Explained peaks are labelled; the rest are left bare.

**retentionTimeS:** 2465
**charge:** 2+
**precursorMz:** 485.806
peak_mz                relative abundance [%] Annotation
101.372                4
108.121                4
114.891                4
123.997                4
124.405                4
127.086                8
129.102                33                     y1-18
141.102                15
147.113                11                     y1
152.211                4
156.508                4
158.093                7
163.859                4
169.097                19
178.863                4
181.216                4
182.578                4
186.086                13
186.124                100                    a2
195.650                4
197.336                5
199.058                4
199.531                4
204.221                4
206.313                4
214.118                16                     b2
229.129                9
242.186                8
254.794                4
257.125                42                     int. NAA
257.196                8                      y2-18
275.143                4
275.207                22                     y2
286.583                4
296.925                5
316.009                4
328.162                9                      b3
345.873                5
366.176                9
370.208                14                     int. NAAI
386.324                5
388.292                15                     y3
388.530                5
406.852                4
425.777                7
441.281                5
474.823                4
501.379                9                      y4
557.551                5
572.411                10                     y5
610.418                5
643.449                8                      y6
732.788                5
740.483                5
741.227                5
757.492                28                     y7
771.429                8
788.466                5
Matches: {"NVNAAILKK": "confident"}
Mods: none
Molecular formula: C43H79N13O12
Theoretical neutral mass: 969.5971 Da
Intensity explained: 56%
Source protein: S-phase kinase-associated protein 1 (SKP1, P63208)
Protein positions: 49-57
Species: Homo sapiens
Measured neutral mass: 969.597 Da
Residues the ladder does not order: N1-V2

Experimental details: The sample comes from Homo sapiens. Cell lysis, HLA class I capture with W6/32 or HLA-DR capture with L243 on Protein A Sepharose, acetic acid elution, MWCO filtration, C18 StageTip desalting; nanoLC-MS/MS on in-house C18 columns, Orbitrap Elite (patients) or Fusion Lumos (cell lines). Sample details: material: peripheral blood mononuclear cells; clinical group: acute myeloid leukemia; extract: HLA-bound peptides (immunoprecipitation). Prep note: protease digestion skipped. Ions fragmented via HCD.